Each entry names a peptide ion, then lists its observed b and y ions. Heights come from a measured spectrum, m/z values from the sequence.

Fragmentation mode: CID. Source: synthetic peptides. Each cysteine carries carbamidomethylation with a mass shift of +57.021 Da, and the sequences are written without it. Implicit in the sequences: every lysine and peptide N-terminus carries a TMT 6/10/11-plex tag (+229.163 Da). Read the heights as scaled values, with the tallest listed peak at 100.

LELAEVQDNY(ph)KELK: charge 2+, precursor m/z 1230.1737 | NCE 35
- 1127.615:100 = b(8)
- 785.461:67 = b(5)
- 1332.733:67 = y(6)
- 884.529:46 = b(6)
- 656.418:35 = b(4)
- 1012.588:31 = b(7)
- 585.381:29 = b(3)
- 1042.540:28 = b(13)++
- 472.297:26 = b(2)
- 994.529:24 = y(12)++
- 376.276:21 = y(1)
- 1447.760:18 = y(7)
- 1674.887:17 = y(9)
- 489.360:15 = y(2)
- 975.660:13 = y(4)
- 937.987:12 = y(11)++
- 985.997:12 = b(12)++
- 1059.050:10 = y(13)++
- 1874.967:10 = y(11)
- 1988.051:10 = y(12)
- 1970.988:9 = b(12)
- 618.402:8 = y(3)
- 902.468:8 = y(10)++
- 1218.690:8 = y(5)
- 837.947:7 = y(9)++
- 921.476:7 = b(11)++
- 1241.657:6 = b(9)
- 788.413:4 = y(8)++
- 1484.687:4 = b(10)
- 724.384:3 = y(7)++
- 1803.929:3 = y(10)
- 1575.818:2 = y(8)
- 1841.945:2 = b(11)
- 343.254:1 = b(1)

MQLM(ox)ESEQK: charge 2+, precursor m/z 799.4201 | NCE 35
- 720.409:100 = y(4)
- 504.334:80 = y(2)
- 489.269:55 = b(2)
- 602.353:51 = b(3)
- 1094.506:47 = b(7)
- 878.431:45 = b(5)
- 376.276:40 = y(1)
- 361.211:38 = b(1)
- 849.452:37 = y(5)
- 1222.565:31 = b(8)
- 1237.630:29 = y(8)
- 996.487:28 = y(6)
- 1109.571:25 = y(7)
- 749.389:22 = b(4)
- 633.377:21 = y(3)
- 965.463:11 = b(6)
- 360.708:4 = y(4)++
- 619.318:3 = y(8)++
- 555.289:1 = y(7)++

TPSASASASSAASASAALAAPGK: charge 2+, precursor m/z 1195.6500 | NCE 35
- 530.350:100 = y(3)
- 1860.950:52 = b(20)
- 601.387:32 = y(4)
- 1789.913:27 = b(19)
- 1718.876:22 = b(18)
- 672.424:20 = y(5)
- 1147.579:17 = b(11)
- 785.508:16 = y(6)
- 1605.792:16 = b(17)
- 673.372:13 = b(5)
- 856.545:13 = y(7)
- 1014.615:13 = y(9)
- 1172.684:13 = y(11)
- 744.409:11 = b(6)
- 989.510:11 = b(9)
- 1030.545:11 = y(22)++
- 1218.616:11 = b(12)
- 376.276:10 = y(1)
- 831.441:10 = b(7)
- 902.478:10 = b(8)
- 1076.542:9 = b(10)
- 1376.686:9 = b(14)
- 1488.822:9 = y(15)
- 1534.755:9 = b(16)
- 927.582:8 = y(8)
- 1243.721:8 = y(12)
- 1305.648:8 = b(13)
- 1646.891:8 = y(17)
- 586.340:7 = b(4)
- 1085.652:7 = y(10)
- 1314.758:7 = y(13)
- 1463.718:7 = b(15)
- 1401.790:6 = y(14)
- 1559.859:5 = y(16)
- 744.915:4 = y(15)++
- 433.297:3 = y(2)
- 515.303:3 = b(3)
- 902.984:3 = y(19)++
- 1717.928:3 = y(18)
- 1804.960:3 = y(19)
- 1875.997:2 = y(20)